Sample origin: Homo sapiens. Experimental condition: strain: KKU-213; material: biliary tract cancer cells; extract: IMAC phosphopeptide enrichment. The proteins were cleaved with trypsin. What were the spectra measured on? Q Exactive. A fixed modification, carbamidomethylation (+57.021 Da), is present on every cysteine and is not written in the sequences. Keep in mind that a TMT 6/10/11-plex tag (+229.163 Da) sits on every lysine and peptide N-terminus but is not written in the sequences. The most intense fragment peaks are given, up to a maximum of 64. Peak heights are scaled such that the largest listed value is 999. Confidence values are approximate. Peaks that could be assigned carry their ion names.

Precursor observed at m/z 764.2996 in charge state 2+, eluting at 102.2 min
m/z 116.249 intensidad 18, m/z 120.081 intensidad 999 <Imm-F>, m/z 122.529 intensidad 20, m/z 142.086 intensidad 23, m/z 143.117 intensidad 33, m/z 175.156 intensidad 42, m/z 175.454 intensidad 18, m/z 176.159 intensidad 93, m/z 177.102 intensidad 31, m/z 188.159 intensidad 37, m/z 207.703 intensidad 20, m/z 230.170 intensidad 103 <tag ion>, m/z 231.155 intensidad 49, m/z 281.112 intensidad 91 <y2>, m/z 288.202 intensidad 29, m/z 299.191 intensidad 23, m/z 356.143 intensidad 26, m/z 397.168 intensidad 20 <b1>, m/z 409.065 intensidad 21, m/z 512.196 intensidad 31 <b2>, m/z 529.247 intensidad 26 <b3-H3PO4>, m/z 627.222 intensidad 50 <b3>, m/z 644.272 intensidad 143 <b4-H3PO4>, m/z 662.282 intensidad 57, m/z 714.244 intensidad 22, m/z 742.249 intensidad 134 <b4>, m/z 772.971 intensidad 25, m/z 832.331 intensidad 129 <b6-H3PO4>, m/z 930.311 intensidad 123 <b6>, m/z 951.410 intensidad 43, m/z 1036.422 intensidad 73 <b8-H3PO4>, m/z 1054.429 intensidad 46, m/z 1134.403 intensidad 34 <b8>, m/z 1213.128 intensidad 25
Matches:
#1 S(ph)DDDMGFGLFD, 0.99
Mods: phosphorylation on S1; Molecular formula: C60[13C]4H92N12[15N]O26PS; Theoretical neutral mass: 1526.5839 Da; Error: +0.5 ppm; Bonds covered: 7 of 10; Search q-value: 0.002; Specificity: one end was not made by the enzyme; Residues whose order the peaks leave open: M5-G6, F7-G8, F10-D11